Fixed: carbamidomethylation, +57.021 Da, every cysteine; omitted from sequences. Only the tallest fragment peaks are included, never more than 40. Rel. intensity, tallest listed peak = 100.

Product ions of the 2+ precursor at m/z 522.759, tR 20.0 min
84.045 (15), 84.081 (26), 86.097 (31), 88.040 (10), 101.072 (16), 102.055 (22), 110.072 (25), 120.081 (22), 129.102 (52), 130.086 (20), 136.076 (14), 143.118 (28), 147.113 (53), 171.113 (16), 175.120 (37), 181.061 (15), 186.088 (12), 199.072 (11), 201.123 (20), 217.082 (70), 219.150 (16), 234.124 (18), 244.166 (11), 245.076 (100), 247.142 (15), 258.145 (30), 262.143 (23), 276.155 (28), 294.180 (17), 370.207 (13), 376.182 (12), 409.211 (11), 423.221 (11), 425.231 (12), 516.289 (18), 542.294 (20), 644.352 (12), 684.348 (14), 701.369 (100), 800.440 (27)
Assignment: DEVGQQNVR (99%)
PTMs: none; Calculated monoisotopic mass: 1043.4996 Da; Matched intensity: 43%; Bonds covered: 5 of 8; Organism: Caenorhabditis elegans; Precursor neutral mass: 1043.503 Da; Stretches of unproven order: D1-E2, Q6-V8
Interpreted peaks: 84.05: imm(E-H2O); 88.04: a1+; 101.07: imm(Q); 102.06: imm(E); 175.12: y1+; 217.08: a2+; 245.08: b2+; 516.29: y4+; 644.35: y5+; 684.35: y6-NH3+; 701.37: y6+; 800.44: y7+

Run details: The study covers Caenorhabditis elegans and Homo sapiens. Cleavage enzyme: trypsin. Instrument: Q Exactive HF; fragmentation: HCD.